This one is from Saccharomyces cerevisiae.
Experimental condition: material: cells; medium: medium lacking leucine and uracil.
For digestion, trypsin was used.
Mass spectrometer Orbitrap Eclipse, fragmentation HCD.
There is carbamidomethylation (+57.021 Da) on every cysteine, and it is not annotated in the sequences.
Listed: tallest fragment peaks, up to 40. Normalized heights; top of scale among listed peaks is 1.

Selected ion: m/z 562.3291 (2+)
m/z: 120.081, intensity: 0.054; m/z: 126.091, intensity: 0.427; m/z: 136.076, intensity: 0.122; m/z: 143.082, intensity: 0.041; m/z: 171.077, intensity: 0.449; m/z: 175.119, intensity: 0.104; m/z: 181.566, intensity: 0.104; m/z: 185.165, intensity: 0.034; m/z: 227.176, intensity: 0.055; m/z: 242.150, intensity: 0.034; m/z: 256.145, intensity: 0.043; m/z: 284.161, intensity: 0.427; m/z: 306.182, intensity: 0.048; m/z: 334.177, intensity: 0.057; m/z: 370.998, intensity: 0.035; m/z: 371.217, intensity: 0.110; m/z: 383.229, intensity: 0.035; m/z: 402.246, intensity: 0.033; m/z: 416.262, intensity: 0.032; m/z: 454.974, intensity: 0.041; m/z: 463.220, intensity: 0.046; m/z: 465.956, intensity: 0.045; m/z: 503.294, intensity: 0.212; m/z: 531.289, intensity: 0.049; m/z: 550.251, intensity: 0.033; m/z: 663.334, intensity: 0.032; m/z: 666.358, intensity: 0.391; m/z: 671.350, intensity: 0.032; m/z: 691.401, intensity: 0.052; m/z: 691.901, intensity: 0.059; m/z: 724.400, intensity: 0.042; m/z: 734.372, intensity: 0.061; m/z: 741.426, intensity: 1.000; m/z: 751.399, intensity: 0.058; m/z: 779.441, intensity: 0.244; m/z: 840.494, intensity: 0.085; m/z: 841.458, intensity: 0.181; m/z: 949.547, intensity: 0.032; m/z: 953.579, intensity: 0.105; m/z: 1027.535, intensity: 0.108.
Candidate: [Acetyl]-QLVPLELNR
Certainty: 99%
Modified residues: acetylation on the N-terminus
Theoretical neutral mass: 1122.6397 Da
From protein: Vacuolar lysine transporter YPQ1 (YPQ1, Q12010)
Position in protein: 2-10
Neutral mass: 1122.644 Da
Order not fixed by the main ion series: P4-L5, L7-N8
Matched peaks:
175.119  y1
402.246  y3
531.289  y4
741.426  y6
371.217  y6++
840.494  y7
953.579  y8
171.077  b1
284.161  b2
383.229  b3
724.400  y6-NH3
143.082  a1